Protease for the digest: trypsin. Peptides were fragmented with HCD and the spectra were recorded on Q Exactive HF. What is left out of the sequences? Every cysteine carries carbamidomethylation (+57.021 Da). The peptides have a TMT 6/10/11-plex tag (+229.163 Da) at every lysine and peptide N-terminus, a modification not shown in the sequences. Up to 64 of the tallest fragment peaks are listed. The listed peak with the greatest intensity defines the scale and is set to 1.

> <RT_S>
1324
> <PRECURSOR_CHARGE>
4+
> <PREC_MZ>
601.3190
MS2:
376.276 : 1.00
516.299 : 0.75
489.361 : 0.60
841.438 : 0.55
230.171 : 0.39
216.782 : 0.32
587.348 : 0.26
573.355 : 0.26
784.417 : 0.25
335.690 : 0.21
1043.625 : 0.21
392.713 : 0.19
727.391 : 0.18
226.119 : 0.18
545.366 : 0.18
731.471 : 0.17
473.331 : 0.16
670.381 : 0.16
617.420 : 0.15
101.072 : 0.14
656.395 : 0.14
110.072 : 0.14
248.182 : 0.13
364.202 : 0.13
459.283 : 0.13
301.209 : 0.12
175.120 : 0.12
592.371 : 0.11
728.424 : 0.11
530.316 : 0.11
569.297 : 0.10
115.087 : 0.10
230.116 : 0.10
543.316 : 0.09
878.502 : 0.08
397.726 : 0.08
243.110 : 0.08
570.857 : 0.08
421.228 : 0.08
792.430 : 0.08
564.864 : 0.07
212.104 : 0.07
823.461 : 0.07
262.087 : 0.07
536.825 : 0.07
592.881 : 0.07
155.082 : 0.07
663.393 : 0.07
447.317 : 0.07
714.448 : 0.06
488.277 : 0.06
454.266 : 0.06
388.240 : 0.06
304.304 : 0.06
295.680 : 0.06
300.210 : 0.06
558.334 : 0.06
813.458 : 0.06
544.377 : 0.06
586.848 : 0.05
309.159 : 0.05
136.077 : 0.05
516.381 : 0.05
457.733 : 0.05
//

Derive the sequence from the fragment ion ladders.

The neutral mass is 2401.247 Da for the 4+ precursor at m/z 601.3190.

y-ion ladder, read starting at the C-terminus, from H2O plus a proton (19.018):
y1 376.276: +357.258 = K(+229.16)
y2 489.361: +113.085 = L/I
y3 617.420: +128.059 = Q
y4 731.471: +114.051 = N
y5 878.502: +147.031 = M(+15.99)
Gap from the last y ion to MH+: 1523.75 = an unassigned stretch

b fragments, read from the N-terminus, starting with one proton (1.007):
b1 301.209: +300.202 = A with the terminal +229.16
b2 388.240: +87.031 = S
b3 459.283: +71.043 = A
b4 516.299: +57.016 = G
b6 670.381: +154.082 = maybe G + P; order not shown
b7 727.391: +57.010 = G
b8 784.417: +57.026 = G
b9 841.438: +57.021 = G

Across the two ladders, b 841.438 to the complement of y 878.502: 683.32 = an unassigned stretch

What the steps support is ASAG{154.082}GGG{683.32}M(+15.99)NQLK; they leave the rest open. L is written for L/I.

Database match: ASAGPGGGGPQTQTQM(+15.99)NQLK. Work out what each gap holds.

- PG: calculated 154.074, observed 154.082
- PQTQTQ: calculated 683.324, observed 683.32
Peptide mass: 2401.243 Da (calculated).

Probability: 0.99
Annotation:
mz,ion
101.072,imm. Q
155.082,internal-GP
212.104,internal-GPG
226.119,internal-PQ
230.116,internal-QT
230.171,whole tag
243.110,internal-NQ
262.087,internal-M(+15.99)N
301.209,b1
376.276,y1
388.240,b2
459.283,b3
489.361,y2
516.299,b4
617.420,y3
670.381,b6
727.391,b7
731.471,y4
784.417,b8
841.438,b9
878.502,y5